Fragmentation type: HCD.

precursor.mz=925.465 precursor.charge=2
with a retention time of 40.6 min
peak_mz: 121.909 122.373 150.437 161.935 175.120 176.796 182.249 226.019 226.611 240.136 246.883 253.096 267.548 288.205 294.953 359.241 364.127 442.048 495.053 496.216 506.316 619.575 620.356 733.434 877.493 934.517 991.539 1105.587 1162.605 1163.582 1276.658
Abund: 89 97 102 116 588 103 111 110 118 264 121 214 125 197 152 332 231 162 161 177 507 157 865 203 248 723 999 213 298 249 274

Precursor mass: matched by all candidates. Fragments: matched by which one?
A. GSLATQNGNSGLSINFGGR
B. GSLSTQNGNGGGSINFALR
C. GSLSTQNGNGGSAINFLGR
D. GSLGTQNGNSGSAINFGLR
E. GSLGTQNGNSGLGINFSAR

Final answer: B, GSLSTQNGNGGGSINFALR. Matched ions (b and y): 1 for A, 12 for B, 7 for C, 4 for D and 3 for E.

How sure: 99%
Assigned peaks: y1 at 175.120, y2 at 288.205, y3 at 359.241, y4 at 506.316, y5 at 620.356, y6 at 733.434, y8 at 877.493, y9 at 934.517, y10 at 991.539, y11 at 1105.587, y12 at 1162.605, y13 at 1276.658, b3-H2O at 240.136